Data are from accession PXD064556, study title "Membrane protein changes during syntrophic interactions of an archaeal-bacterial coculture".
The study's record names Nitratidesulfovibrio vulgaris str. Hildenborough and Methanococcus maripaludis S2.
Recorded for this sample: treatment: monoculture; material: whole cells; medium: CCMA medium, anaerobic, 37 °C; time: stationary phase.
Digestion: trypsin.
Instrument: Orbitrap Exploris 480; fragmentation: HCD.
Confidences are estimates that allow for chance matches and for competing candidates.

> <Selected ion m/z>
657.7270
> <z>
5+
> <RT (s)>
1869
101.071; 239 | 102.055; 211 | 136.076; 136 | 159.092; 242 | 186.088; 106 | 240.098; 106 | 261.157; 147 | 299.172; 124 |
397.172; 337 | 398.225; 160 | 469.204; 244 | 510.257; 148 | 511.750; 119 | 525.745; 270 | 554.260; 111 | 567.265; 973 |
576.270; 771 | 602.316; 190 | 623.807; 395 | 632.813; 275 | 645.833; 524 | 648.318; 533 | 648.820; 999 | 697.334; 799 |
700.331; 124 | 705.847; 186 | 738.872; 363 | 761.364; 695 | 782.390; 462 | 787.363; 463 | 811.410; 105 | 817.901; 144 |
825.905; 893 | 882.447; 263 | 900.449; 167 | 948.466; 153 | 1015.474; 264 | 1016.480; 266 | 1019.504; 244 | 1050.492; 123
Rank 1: RYMHEYGLTIEQLSSWSAIAHENAVHNK (prob. 0.99)
PTMs: none
Intensity explained: 69%
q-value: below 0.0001
Order taken from the database: R1-G7, A18-I19, E22-H26, N27-K28
Peak assignments: 101.071 = imm Q; 102.055 = imm E; 136.076 = imm Y; 159.092 = imm W; 261.157 = y2; 469.204 = b7(2+); 510.257 = y9(2+); 525.745 = b8(2+); 567.265 = b9-H2O(2+); 576.270 = b9(2+); 602.316 = y11(2+); 623.807 = b10-H2O(2+); 632.813 = b10(2+); 645.833 = y12(2+); 697.334 = b11(2+); 738.872 = y13(2+); 761.364 = b12(2+); 782.390 = y14(2+); 811.410 = y7; 817.901 = b13(2+); 825.905 = y15(2+); 882.447 = y16(2+); 948.466 = y8; 1019.504 = y9; 1050.492 = b8
Probable second peptide in the scan: QGIDLSEFNYK (2+, m/z 657.33): 186.088 = b2; 299.172 = b3; 700.331 = y5; 787.363 = y6; 900.449 = y7; 1015.474 = y8